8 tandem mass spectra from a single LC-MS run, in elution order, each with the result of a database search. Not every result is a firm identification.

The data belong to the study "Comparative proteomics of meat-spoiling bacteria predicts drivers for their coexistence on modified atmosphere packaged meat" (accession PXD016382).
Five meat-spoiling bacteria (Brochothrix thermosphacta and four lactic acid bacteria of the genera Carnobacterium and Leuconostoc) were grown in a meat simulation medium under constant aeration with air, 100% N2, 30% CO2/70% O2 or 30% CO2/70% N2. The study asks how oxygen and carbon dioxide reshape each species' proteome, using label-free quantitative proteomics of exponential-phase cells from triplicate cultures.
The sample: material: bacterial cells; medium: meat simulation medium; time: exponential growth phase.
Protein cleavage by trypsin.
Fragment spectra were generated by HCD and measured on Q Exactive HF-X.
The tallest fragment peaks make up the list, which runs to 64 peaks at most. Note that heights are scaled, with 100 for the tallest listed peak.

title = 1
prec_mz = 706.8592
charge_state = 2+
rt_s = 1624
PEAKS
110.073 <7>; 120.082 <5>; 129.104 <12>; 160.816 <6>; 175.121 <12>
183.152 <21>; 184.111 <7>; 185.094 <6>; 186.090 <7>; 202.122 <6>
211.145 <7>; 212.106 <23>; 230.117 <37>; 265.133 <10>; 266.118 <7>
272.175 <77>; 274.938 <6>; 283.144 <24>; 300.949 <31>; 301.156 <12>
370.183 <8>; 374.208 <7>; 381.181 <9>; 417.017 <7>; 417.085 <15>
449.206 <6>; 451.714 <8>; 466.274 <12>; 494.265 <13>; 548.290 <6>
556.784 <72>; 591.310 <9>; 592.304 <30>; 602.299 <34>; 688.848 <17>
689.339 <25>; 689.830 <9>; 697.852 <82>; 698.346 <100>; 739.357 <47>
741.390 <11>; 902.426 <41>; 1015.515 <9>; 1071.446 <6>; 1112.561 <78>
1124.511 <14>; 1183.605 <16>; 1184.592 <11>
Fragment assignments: 175.121 -> y1 +R, 272.175 -> y2 +P, 602.299 -> y5 +SNE, 739.357 -> y6 +H, 370.183 -> y6++, 902.426 -> y7 +Y, 451.714 -> y7++, 1015.515 -> y8 +I, 1112.561 -> y9 +P, 556.784 -> y9++, 1183.605 -> y10 +A, 592.304 -> y10++, 230.117 -> b2 +QT, 301.156 -> b3 +A, 212.106 -> b2-H2O, 283.144 -> b3-H2O, 381.181 -> b4-NH3, 494.265 -> b5-NH3, 1124.511 -> b10-NH3, 202.122 -> a2, 697.852 -> p-H2O++, 698.346 -> p-NH3++, 183.152 -> PI-CO internal, 211.145 -> PI internal, 110.073 -> imm(H)
Candidates:
* QTAPIYHSNEPR - 99%

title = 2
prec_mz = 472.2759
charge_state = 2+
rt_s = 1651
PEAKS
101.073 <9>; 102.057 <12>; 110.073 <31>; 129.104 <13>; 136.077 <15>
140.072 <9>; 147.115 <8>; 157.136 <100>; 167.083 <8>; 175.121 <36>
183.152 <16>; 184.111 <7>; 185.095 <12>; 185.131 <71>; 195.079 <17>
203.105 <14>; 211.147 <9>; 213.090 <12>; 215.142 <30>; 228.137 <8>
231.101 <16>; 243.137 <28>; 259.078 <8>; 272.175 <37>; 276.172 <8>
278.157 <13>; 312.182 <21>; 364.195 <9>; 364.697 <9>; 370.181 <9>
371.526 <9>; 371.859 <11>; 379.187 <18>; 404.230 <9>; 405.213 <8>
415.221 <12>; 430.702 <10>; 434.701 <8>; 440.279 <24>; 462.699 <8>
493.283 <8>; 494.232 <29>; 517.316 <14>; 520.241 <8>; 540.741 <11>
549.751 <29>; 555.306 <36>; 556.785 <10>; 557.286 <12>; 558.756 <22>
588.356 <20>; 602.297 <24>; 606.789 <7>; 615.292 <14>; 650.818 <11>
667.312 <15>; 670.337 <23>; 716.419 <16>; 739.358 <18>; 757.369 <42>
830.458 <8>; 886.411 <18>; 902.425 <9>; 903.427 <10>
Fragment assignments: 175.121 -> y1 +R, 404.230 -> y3 +TQ, 517.316 -> y4 +L, 588.356 -> y5 +A, 716.419 -> y6 +Q, 830.458 -> y7 +N, 228.137 -> b2 +IN, 101.073 -> imm(Q)
Candidates:
* INQALTQR - 90%

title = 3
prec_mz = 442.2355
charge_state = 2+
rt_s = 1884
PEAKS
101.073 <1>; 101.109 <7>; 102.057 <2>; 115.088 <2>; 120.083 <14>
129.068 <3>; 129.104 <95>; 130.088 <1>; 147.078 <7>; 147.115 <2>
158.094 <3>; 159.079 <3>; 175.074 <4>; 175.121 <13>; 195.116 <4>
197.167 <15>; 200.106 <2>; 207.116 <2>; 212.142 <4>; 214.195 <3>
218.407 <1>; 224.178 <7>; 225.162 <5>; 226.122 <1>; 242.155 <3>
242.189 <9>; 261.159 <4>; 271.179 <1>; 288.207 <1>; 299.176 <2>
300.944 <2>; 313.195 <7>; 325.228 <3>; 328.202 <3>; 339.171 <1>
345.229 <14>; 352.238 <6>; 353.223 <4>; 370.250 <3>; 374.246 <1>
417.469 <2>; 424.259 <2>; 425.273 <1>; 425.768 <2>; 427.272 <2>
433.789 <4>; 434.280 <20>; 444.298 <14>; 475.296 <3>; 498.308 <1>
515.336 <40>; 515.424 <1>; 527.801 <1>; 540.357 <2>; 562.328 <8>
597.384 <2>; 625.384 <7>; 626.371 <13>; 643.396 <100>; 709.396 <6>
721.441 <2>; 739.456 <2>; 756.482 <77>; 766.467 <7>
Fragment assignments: 147.115 -> y1 +K, 261.159 -> y2 +N, 374.246 -> y3 +L, 475.296 -> y4 +T, 562.328 -> y5 +S, 709.396 -> y6 +F, 175.074 -> b2 +SS, 129.104 -> y1-H2O, 130.088 -> y1-NH3, 147.078 -> a2, 101.109 -> imm(K), 120.083 -> imm(F)
Candidates:
* SSFSTLNK - 90%
Further peaks fit a co-eluting peptide: KLQAVGLR [z=2] - 175.121 -> y1, 242.189 -> b2, 288.207 -> y2, 345.229 -> y3, 370.250 -> b3, 444.298 -> y4, 515.336 -> y5, 540.357 -> b5, 597.384 -> b6, 643.396 -> y6, 756.482 -> y7

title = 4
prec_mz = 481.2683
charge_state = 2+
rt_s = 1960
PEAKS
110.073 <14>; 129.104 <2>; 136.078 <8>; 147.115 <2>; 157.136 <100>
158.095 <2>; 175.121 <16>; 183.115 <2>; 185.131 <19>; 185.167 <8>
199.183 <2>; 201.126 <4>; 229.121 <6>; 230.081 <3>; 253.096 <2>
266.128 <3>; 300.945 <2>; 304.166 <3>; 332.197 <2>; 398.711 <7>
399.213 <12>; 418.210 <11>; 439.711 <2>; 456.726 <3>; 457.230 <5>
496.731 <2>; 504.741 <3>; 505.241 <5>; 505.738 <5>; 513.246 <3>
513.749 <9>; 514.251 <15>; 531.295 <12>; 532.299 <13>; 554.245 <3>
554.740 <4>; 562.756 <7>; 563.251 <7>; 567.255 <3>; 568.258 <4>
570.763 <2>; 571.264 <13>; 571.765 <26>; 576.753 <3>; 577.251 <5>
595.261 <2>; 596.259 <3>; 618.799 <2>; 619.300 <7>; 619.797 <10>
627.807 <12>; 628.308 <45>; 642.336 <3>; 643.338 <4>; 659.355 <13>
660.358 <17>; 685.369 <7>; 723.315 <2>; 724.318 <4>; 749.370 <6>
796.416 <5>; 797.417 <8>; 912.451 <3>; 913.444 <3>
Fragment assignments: 175.121 -> y1 +R, 304.166 -> y2 +E, 749.370 -> y6, 158.095 -> y1-NH3, 185.167 -> a2
Candidates:
* LVANM[Oxidation]LER - 90%

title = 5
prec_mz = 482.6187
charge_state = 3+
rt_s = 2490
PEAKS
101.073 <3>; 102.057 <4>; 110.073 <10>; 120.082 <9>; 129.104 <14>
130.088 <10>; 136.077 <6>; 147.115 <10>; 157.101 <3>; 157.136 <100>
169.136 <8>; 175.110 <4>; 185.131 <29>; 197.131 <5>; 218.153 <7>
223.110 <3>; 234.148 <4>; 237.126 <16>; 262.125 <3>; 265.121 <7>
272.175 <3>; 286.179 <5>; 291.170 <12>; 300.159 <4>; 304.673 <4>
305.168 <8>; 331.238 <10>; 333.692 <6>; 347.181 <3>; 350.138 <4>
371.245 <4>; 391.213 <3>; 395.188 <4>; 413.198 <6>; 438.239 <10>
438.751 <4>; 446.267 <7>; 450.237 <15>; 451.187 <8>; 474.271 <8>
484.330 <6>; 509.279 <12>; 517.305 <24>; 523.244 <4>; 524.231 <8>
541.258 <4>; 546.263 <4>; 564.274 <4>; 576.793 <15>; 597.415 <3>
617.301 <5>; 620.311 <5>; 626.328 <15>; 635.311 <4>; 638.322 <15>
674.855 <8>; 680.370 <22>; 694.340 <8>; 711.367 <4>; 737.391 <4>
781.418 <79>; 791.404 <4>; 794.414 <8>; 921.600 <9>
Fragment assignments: 272.175 -> y2 +PR, 371.245 -> y3 +V, 484.330 -> y4 +I, 597.415 -> y5 +L, 921.600 -> y9, 175.110 -> a2, 101.073 -> imm(Q), 110.073 -> imm(H)
Candidates:
* TTGQHPGGILIVPR - 90%
Further peaks fit a co-eluting peptide: QFHQIGVEAFGSK [z=3] - 147.115 -> y1, 234.148 -> y2, 291.170 -> y3, 413.198 -> b3, 438.239 -> y4, 509.279 -> y5, 541.258 -> b4, 638.322 -> y6, 711.367 -> b6, 737.391 -> y7, 794.414 -> y8

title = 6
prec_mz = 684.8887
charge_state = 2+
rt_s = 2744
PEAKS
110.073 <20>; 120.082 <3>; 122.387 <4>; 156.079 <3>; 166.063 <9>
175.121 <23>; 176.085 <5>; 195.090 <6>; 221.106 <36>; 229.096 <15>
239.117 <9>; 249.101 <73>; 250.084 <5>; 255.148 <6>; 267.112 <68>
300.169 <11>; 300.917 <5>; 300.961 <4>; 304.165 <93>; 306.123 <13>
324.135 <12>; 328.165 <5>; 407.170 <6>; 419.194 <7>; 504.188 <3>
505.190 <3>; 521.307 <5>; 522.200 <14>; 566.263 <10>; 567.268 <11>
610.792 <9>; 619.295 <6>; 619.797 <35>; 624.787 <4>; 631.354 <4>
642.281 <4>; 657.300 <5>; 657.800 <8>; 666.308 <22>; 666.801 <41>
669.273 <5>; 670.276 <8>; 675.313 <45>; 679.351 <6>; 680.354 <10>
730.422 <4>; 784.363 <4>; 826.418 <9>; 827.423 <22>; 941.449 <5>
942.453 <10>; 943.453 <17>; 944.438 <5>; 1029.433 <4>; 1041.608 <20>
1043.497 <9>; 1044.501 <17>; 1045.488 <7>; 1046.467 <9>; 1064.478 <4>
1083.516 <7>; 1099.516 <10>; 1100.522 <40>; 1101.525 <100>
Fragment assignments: 631.354 -> y7, 730.422 -> y8 +V, 1041.608 -> y11 +PTI, 521.307 -> y11++, 229.096 -> b3 +GGN, 328.165 -> b4 +V, 300.169 -> a4
Candidates:
* GGNVPTIVGEAGIGK - 60%
Further peaks fit a co-eluting peptide: EHGTDFLFDER [z=2] - 175.121 -> y1, 267.112 -> b2, 304.165 -> y2, 324.135 -> b3, 419.194 -> y3, 566.263 -> y4, 679.351 -> y5, 826.418 -> y6, 941.449 -> y7, 1099.516 -> y9

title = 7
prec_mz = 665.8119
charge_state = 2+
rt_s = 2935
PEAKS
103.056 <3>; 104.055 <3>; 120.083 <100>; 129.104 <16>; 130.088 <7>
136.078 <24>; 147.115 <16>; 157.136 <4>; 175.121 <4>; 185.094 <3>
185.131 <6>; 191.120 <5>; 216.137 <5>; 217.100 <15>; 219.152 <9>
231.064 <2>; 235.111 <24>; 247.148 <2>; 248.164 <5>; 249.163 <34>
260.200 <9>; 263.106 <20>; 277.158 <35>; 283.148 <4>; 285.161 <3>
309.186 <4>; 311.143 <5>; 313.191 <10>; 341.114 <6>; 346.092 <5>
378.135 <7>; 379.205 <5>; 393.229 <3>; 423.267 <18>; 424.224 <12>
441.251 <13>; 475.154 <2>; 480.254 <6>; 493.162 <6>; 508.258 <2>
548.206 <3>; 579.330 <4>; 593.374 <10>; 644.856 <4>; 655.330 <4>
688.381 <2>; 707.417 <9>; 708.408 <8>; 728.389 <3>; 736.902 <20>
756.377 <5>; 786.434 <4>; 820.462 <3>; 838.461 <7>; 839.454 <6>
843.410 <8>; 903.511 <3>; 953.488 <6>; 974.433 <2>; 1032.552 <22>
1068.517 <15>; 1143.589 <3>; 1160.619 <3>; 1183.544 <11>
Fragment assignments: 147.115 -> y1 +K, 260.200 -> y2 +L, 423.267 -> y3 +Y, 593.374 -> y5 +GI, 707.417 -> y6 +N, 838.461 -> y7 +M, 953.488 -> y8 +D, 1068.517 -> y9 +D, 1183.544 -> y10 +D, 263.106 -> b2 +FD, 378.135 -> b3 +D, 493.162 -> b4 +D, 129.104 -> y1-H2O, 130.088 -> y1-NH3, 475.154 -> b4-H2O, 235.111 -> a2, 231.064 -> DD internal, 249.163 -> IY-CO internal, 277.158 -> IY internal, 285.161 -> NGI internal, 346.092 -> DDD internal, 104.055 -> imm(M), 120.083 -> imm(F), 136.078 -> imm(Y)
Candidates:
* FDDDMNGIYLK - 99%

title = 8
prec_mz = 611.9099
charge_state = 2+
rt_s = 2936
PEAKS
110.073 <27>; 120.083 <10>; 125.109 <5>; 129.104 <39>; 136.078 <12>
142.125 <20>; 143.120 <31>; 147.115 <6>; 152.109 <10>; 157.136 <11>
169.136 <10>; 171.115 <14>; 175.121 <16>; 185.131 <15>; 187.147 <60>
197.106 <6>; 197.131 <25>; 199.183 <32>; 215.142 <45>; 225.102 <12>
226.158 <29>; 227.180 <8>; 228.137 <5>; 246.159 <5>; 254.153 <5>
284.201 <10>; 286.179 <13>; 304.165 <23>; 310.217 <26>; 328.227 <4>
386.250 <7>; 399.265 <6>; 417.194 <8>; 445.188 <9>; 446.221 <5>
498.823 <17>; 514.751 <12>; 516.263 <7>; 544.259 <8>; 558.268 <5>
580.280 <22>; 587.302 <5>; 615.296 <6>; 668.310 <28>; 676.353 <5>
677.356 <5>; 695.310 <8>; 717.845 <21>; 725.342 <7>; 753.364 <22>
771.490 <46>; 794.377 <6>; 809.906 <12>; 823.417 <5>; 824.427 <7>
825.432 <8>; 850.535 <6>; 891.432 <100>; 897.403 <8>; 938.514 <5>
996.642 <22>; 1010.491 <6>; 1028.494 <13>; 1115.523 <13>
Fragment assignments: 147.115 -> y1 +K, 771.490 -> y7, 386.250 -> y7++, 996.642 -> y9 +PK, 498.823 -> y9++, 227.180 -> b2 +II, 129.104 -> y1-H2O, 199.183 -> a2
Candidates:
* IIPKPIIAMVK - 90%
Further peaks fit a co-eluting peptide: LTLAVGYSHPVDFEER [z=3] - 175.121 -> y1, 215.142 -> b2, 304.165 -> y2, 328.227 -> b3, 399.265 -> b4, 580.280 -> y4, 695.310 -> y5, 794.377 -> y6, 891.432 -> y7, 1028.494 -> y8, 1115.523 -> y9